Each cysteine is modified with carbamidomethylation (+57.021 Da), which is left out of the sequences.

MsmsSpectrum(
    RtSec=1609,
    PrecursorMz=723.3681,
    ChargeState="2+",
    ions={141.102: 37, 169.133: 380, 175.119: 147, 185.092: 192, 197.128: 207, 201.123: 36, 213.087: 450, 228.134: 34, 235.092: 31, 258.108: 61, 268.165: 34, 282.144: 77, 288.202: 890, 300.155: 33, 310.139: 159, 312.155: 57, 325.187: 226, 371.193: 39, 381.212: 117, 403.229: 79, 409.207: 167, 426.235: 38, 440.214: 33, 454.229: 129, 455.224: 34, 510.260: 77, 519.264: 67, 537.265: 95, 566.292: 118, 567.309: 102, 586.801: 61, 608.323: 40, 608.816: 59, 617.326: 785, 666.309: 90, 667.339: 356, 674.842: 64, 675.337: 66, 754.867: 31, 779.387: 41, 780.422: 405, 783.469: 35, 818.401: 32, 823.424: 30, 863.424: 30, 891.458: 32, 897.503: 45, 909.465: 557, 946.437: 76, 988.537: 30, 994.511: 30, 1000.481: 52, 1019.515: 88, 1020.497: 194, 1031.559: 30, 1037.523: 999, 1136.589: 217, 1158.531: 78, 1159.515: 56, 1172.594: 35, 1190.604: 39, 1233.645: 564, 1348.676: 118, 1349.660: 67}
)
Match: PDPVQELTYDLR - 0.99
Modified residues: none; Chemical formula: C64H100N16O22; Monoisotopic mass: 1444.7198 Da; Error: +1.3 ppm; Intensity explained: 90%
What each peak is: {"175.119": "y1", "288.202": "y2", "403.229": "y3", "566.292": "y4", "667.339": "y5", "780.422": "y6", "909.465": "y7", "1037.523": "y8", "519.264": "y8(2+)", "1136.589": "y9", "1233.645": "y10", "617.326": "y10(2+)", "1348.676": "y11", "674.842": "y11(2+)", "213.087": "b2", "310.139": "b3", "409.207": "b4", "537.265": "b5", "666.309": "b6", "779.387": "b7", "1158.531": "b10", "891.458": "y7-H2O", "1019.515": "y8-H2O", "1020.497": "y8-NH3", "510.260": "y8-H2O(2+)", "608.323": "y10-H2O(2+)", "608.816": "y10-NH3(2+)", "185.092": "a2", "282.144": "a3", "381.212": "a4", "169.133": "int PV-CO", "197.128": "int PV", "228.134": "int VQ", "258.108": "int QE", "312.155": "int DPV", "325.187": "int PVQ", "371.193": "int QEL", "440.214": "int DPVQ", "454.229": "int PVQE", "567.309": "int PVQEL"}

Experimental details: The sample analysed here came from Homo sapiens. Sample details: run type: fraction series; strain: Jurkat; material: cell lysate; extract: ubiquitinated peptides (COFRADIC enrichment); method: Q Exactive. Fragmentation was carried out by HCD.